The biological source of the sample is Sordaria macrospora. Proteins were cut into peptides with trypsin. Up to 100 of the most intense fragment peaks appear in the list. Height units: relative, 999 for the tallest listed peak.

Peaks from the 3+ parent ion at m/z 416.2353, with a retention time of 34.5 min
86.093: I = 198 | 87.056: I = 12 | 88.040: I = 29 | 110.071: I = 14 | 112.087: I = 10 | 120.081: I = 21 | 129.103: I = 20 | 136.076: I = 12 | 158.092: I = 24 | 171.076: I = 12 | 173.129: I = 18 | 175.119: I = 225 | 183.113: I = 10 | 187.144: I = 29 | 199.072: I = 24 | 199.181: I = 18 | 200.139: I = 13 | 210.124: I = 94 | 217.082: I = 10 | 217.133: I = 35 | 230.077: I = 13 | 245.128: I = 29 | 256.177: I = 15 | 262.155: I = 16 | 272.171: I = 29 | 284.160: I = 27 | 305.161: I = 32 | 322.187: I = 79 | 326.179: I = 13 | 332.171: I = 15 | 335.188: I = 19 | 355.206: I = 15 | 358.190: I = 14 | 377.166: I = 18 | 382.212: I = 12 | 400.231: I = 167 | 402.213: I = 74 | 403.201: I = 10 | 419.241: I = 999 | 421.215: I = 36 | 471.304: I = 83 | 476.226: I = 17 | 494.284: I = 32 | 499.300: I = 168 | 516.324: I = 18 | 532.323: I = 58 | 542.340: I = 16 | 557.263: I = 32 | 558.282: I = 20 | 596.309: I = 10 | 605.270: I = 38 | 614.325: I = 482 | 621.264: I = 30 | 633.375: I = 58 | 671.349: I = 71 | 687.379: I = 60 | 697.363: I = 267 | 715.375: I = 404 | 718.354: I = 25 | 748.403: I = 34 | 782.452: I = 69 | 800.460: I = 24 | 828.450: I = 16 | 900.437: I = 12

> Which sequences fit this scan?
* RVSGVDTIPFR (confidence 99%)

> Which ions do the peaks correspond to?
  175.119 y1
  322.187 y2
  419.241 y3
  210.124 y3++
  532.323 y4
  633.375 y5
  748.403 y6
  256.177 b2
  400.231 b4
  499.300 b5
  614.325 b6
  715.375 b7
  358.190 b7++
  828.450 b8
  158.092 y1-NH3
  305.161 y2-NH3
  402.213 y3-NH3
  120.081 b2-NH3++
  326.179 b3-NH3
  697.363 b7-H2O
  471.304 a5
  687.379 a7
  800.460 a8
  199.072 int DT-H2O
  217.082 int DT
  217.133 int PF-CO
  245.128 int PF
  88.040 immonium D
  112.087 immonium R-NH3

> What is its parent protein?
NAD(P)-binding domain-containing protein (SMACR_05872, A0A8S8ZKC5), residues 42 to 52.